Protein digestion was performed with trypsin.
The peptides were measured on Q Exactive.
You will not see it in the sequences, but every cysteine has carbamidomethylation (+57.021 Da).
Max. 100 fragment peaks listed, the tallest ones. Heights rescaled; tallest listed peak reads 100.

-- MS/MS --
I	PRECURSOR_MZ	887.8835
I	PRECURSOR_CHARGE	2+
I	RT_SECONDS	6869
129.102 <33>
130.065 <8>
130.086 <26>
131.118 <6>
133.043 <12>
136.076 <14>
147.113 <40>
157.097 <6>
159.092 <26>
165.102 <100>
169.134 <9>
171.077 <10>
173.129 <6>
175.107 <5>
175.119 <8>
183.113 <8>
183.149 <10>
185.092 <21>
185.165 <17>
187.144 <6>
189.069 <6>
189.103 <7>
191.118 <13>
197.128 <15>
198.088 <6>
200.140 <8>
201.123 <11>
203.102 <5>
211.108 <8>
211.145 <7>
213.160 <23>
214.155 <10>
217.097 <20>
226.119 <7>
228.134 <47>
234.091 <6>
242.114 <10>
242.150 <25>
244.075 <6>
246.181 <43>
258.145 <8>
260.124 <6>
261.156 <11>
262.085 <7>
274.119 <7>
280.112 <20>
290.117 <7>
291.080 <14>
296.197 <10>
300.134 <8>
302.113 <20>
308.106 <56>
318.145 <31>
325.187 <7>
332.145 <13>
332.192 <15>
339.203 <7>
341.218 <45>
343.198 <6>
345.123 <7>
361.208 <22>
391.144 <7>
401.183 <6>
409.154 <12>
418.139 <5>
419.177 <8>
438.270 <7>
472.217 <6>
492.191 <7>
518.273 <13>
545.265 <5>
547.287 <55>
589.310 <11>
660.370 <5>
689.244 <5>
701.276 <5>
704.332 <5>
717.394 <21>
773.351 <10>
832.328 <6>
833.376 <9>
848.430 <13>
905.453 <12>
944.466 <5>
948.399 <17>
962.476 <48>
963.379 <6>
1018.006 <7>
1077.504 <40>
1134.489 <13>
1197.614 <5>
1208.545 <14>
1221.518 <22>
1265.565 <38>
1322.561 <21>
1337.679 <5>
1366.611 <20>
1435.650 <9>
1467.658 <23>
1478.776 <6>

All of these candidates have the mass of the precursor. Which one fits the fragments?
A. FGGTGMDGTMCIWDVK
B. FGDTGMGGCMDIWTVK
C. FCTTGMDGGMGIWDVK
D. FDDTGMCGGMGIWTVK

Option C: FCTTGMDGGMGIWDVK.

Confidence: 99%
Interpreted peaks: y1-H2O (129.102), y1-NH3 (130.086), imm C(cam) (133.043), y1 (147.113), imm W (159.092), int TTG-H2O (242.114), y2 (246.181), int TTG (260.124), a2 (280.112), int TGM (290.117), b2 (308.106), y3-H2O (343.198), y3 (361.208), b3-H2O (391.144), int WDV (401.183), b3 (409.154), int GIWD (472.217), b4-H2O (492.191), y4 (547.287), y5 (660.370), y6 (717.394), y7 (848.430), y8 (905.453), y9-H2O (944.466), y9 (962.476), y10 (1077.504), y11 (1208.545), y12 (1265.565), y13 (1366.611), y14 (1467.658)
Probable second peptide in the scan: VLQLTSWDEDAWANK (2+), giving b2 (213.160), y2 (261.156), y3 (332.192), b3 (341.218), y4 (518.273), y5 (589.310), y6 (704.332), y7 (833.376), y8 (948.399), y9 (1134.489), y10 (1221.518), y11 (1322.561), y12 (1435.650)